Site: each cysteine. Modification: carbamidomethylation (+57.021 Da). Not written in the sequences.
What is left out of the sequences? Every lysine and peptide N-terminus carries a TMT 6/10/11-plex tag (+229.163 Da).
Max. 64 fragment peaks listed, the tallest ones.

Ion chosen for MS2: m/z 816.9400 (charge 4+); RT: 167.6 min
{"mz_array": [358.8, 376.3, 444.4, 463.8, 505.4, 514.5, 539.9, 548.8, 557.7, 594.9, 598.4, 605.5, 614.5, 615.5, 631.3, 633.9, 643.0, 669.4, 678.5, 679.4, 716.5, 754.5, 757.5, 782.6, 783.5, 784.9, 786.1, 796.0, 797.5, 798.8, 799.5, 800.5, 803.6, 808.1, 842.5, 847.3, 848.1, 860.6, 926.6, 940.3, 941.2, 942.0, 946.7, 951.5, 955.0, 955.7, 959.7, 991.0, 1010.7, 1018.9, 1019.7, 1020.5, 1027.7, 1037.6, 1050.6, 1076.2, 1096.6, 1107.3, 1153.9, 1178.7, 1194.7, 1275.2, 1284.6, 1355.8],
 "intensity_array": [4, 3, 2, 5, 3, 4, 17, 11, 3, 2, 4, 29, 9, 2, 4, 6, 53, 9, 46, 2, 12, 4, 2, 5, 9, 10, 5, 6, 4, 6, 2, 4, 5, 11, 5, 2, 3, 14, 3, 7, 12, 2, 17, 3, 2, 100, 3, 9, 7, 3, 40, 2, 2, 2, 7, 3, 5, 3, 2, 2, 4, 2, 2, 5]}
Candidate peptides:
1. PSALAQETSLGAPEPLSGEQLVGSPQDK (confidence 99%)
Modifications: only the fixed ones
Theoretical neutral mass: 3263.7291 Da
Intensity explained: 62%
Backbone bonds with an ion: 15 of 27
Source protein: DNA excision repair protein ERCC-6-like (ERCC6L, Q2NKX8)
Location: 1165-1192
Organism: Homo sapiens
Neutral mass: 3263.731 Da
Order taken from the database: P1-L4, P13-S17, G18-L21, P25-D27
Matched peaks: y1 = 376.3; b4 = 598.4; b10++ = 614.5; b11++ = 643.0; b5 = 669.4; b12++ = 678.5; y4 = 716.5; b6 = 797.5; y5 = 803.6; y6 = 860.6; b7 = 926.6; b17++ = 940.3; y16-H2O++ = 946.7; y16++ = 955.7; y17++ = 991.0; y18++ = 1019.7; b8 = 1027.7; y19++ = 1076.2; b9-H2O = 1096.6; b21++ = 1153.9; b11 = 1284.6; b12 = 1355.8

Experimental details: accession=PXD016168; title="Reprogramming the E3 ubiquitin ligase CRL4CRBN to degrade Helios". Species: Homo sapiens. Conditions of this sample: run type: fraction series; strain: Jurkat; material: cells; health: T-cell acute lymphoblastic leukemia cell line; time: 4 hours; tmt channels: vehicle (DMSO) x3, ALV1 1 µM, ALV2 1 µM; fraction: 14. Proteolytic enzyme: trypsin. Spectra were acquired by CID fragmentation; the instrument was Orbitrap Fusion Lumos. Fragment tolerance: 0.5 m/z.